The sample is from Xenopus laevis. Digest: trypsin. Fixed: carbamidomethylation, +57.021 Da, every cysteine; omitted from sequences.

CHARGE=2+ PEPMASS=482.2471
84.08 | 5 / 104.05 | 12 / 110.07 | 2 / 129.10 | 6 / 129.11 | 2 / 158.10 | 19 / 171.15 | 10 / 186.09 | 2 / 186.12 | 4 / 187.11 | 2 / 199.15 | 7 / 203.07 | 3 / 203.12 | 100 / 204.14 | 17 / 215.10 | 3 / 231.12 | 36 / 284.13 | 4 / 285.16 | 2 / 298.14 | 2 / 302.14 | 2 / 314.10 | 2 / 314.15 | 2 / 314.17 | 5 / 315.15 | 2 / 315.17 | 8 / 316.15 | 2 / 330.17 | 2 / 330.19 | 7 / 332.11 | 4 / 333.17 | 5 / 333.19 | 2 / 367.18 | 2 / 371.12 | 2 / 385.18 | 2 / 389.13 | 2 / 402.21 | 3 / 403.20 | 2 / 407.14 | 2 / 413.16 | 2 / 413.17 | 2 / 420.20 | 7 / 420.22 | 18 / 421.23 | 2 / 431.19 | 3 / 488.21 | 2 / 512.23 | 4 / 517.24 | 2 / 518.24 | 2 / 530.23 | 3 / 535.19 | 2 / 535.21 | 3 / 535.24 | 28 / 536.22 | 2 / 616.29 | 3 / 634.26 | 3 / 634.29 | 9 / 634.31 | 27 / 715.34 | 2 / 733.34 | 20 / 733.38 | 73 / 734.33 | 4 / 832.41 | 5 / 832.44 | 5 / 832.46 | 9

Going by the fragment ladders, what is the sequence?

At charge 2+, a precursor m/z of 482.2471 gives a neutral mass of 962.480 Da.

y ladder, starting at 19.018 for water plus a proton, read from the C-terminus:
y2 204.14: +185.12 = perhaps G + K (order unknown)
y3 333.17: +129.03 = E
y4 420.22: +87.05 = S
y5 535.24: +115.02 = D
y6 634.31: +99.07 = V
y7 733.38: +99.07 = V
y8 832.44: +99.06 = V
Taking the last y ion from MH+ leaves 131.05 = M

From a start of one proton (1.007), the b ions read from the N-terminal end:
b2 231.12: +230.11 = perhaps M + V (order unknown)
b3 330.19: +99.07 = V

From these steps alone: MVVVDSE{185.12}.

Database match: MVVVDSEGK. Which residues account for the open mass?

The gap of 185.12 is GK, calculated 185.116.
Its calculated mass is 962.474 Da, and the precursor gives 962.480.

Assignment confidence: secure, 99%
Assignments: 204.14 [y(2)], 333.17 [y(3)], 420.22 [y(4)], 535.24 [y(5)], 634.31 [y(6)], 733.38 [y(7)], 832.44 [y(8)], 231.12 [b(2)], 330.19 [b(3)], 186.12 [y(2)-H2O], 187.11 [y(2)-NH3], 315.17 [y(3)-H2O], 316.15 [y(3)-NH3], 402.21 [y(4)-H2O], 403.20 [y(4)-NH3], 517.24 [y(5)-H2O], 616.29 [y(6)-H2O], 203.12 [a(2)], 171.15 [int(VV-CO)], 199.15 [int(VV)], 203.07 [int(DS)], 215.10 [int(VD)], 284.13 [int(VDS-H2O)], 302.14 [int(VDS)], 314.10 [int(DSE-H2O)], 314.17 [int(VVD)], 332.11 [int(DSE)], 389.13 [int(DSEG)], 431.19 [int(VDSE)], 84.08 [K-NH3 immonium], 104.05 [M immonium]